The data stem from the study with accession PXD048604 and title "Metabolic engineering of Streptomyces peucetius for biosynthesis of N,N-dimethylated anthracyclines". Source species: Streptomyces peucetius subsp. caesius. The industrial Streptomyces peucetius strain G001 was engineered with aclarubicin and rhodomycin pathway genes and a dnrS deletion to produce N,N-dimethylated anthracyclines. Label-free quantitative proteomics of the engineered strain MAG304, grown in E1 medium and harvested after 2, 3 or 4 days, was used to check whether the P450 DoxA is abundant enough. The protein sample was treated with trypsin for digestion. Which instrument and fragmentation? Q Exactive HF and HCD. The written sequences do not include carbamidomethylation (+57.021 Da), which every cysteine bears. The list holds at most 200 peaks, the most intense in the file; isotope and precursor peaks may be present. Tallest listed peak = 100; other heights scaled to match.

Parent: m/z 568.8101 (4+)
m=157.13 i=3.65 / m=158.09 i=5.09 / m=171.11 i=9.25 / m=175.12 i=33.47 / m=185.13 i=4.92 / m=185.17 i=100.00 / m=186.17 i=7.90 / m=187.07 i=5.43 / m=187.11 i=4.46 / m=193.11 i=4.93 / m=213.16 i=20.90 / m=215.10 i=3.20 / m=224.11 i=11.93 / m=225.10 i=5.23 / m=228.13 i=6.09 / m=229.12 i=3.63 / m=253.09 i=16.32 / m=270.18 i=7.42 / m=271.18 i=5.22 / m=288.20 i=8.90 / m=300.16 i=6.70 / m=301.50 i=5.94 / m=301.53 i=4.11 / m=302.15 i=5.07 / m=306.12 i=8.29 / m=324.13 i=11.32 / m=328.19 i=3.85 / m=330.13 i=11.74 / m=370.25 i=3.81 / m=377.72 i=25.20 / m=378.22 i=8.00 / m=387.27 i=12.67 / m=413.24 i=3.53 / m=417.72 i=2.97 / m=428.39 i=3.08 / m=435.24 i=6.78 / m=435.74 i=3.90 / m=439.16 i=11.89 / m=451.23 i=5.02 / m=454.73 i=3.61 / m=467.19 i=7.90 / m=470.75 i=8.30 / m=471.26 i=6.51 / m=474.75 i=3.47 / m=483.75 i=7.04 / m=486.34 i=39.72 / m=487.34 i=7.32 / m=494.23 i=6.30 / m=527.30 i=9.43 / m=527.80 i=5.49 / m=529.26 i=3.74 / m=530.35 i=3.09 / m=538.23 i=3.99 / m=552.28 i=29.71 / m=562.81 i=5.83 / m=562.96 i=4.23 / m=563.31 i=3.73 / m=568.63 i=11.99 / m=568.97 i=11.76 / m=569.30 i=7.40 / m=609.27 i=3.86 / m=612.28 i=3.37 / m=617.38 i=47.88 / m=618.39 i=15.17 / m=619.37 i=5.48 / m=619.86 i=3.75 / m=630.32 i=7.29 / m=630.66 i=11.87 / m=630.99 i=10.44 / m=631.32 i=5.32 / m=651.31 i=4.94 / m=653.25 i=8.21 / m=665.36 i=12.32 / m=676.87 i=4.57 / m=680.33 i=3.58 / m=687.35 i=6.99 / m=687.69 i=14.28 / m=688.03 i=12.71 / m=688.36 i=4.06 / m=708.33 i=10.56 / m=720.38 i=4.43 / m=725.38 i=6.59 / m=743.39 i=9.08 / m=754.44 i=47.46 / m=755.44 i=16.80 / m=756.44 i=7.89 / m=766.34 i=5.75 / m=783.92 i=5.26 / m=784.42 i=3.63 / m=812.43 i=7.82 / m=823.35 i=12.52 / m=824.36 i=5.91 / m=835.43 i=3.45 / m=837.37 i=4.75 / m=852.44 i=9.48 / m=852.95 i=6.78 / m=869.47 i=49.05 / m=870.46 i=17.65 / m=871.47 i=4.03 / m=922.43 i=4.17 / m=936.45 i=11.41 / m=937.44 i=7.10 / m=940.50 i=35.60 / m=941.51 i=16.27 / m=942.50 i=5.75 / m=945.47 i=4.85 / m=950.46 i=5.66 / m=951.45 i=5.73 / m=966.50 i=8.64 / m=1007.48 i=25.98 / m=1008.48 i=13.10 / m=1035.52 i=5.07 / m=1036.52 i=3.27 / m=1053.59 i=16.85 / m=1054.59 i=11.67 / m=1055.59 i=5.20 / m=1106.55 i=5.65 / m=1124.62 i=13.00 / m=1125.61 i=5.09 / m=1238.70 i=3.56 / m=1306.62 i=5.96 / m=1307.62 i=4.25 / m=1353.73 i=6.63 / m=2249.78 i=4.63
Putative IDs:
- IVGIGEHDVDLALADHMVVLR	near certain, 99%
Modifications: none
Formula: C100H166N28O30S
Calculated mass: 2271.2045 Da
Precursor error: +3.0 ppm
Cleavages seen: 18 of 20
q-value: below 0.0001
Measured neutral mass: 2271.211 Da
Order taken from the database: G5-E6, D8-V9
Assignments:
157.13,int. LA-CO
158.09,y1-NH3
171.11,int. GI
175.12,y1
185.13,int. LA
185.17,a2
186.17,a2 isotope
187.07,int. GE
187.11,int. DV-CO
213.16,b2
215.10,int. DV
225.10,int. HD-CO
228.13,int. GIG
229.12,int. DL
253.09,int. HD
270.18,b3
271.18,y2-NH3
288.20,y2
300.16,int. IGE
306.12,int. GEH-H2O
324.13,int. GEH
328.19,int. VDL
330.13,int. DVD
370.25,y3-NH3
377.72,y6^2
378.22,y6^2 isotope
387.27,y3
413.24,y11^3
435.24,y7^2
435.74,y7^2 isotope
439.16,int. GEHD
467.19,int. HDVD
470.75,y8^2
471.26,y8^2 isotope
486.34,y4
487.34,y4 isotope
527.30,y9^2
527.80,y9^2 isotope
562.81,y10^2
563.31,y10^2 isotope
617.38,y5
618.39,y5 isotope
630.66,y17^3
630.99,y17^3 isotope
631.32,y17^3 2nd isotope
676.87,y12^2
687.35,y19^3
687.69,y19^3 isotope
688.03,y19^3 2nd isotope
688.36,y19^3 3rd isotope
720.38,y20^3
754.44,y6
755.44,y6 isotope
756.44,y6 2nd isotope
783.92,y14^2
852.44,y15^2
869.47,y7
940.50,y8
945.47,y17^2
1035.52,b10
1036.52,b10 isotope
1053.59,y9
1054.59,y9 isotope
1055.59,y9 2nd isotope
1124.62,y10